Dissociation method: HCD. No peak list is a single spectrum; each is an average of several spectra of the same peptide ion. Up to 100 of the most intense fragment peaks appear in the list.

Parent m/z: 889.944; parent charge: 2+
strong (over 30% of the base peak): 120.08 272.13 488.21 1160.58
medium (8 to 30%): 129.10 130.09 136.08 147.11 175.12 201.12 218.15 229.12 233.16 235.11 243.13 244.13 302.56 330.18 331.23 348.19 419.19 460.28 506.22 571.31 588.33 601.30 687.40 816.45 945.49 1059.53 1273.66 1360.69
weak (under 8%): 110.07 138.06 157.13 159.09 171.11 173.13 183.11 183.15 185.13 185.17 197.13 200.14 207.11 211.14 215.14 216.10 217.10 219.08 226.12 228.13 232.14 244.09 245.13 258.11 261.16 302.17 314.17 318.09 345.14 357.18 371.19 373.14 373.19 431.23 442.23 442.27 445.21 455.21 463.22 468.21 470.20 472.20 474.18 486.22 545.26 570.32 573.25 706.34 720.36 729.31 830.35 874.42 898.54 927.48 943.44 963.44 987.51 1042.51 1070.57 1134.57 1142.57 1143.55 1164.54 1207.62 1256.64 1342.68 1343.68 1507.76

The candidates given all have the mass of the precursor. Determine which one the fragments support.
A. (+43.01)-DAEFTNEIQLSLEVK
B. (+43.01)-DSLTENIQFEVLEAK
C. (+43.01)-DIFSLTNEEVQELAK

C. Count of matched b and y ions: 3 for A, 3 for B and 18 for C.

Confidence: 99%
Peak annotations: y1 = 147.11 | y2 = 218.15 | y3 = 331.23 | y4 = 460.28 | y5 = 588.33 | y6 = 687.40 | y7 = 816.45 | y8 = 945.49 | y9 = 1059.53 | y10 = 1160.58 | y11 = 1273.66 | y12 = 1360.69 | y13 = 1507.76 | b2 = 272.13 | b3 = 419.19 | b4 = 506.22 | b6 = 720.36 | b8 = 963.44 | y1-H2O = 129.10 | y1-NH3 = 130.09 | y2-H2O = 200.14 | y2-NH3 = 201.12 | y4-H2O = 442.27 | y5-H2O = 570.32 | y5-NH3 = 571.31 | y8-H2O = 927.48 | y9-NH3 = 1042.51 | y10-H2O = 1142.57 | y10-NH3 = 1143.55 | y11-NH3 = 1256.64 | y12-H2O = 1342.68 | y12-NH3 = 1343.68 | b4-H2O = 488.21 | b5-H2O = 601.30 | a2 = 244.13 | internal LA-CO = 157.13 | internal LA = 185.13 | internal LT-H2O = 197.13 | internal FS-CO = 207.11 | internal LT = 215.14 | internal TN = 216.10 | internal FS-H2O = 217.10 | internal VQ = 228.13 | internal EV = 229.12 | internal IF-CO = 233.16 | internal FS = 235.11 | internal EL = 243.13 | internal NE = 244.09 | internal QE = 258.11 | internal IF = 261.16 | internal SLT = 302.17 | internal ELA = 314.17 | internal IFS-H2O = 330.18 | internal TNE = 345.14 | internal IFS = 348.19 | internal EVQ = 357.18 | internal QEL = 371.19 | internal NEE = 373.14 | internal QELA = 442.23 | internal NEEV = 472.20 | internal TNEE = 474.18 | internal EEVQ = 486.22 | imm(F) = 120.08 | a2 13C = 245.13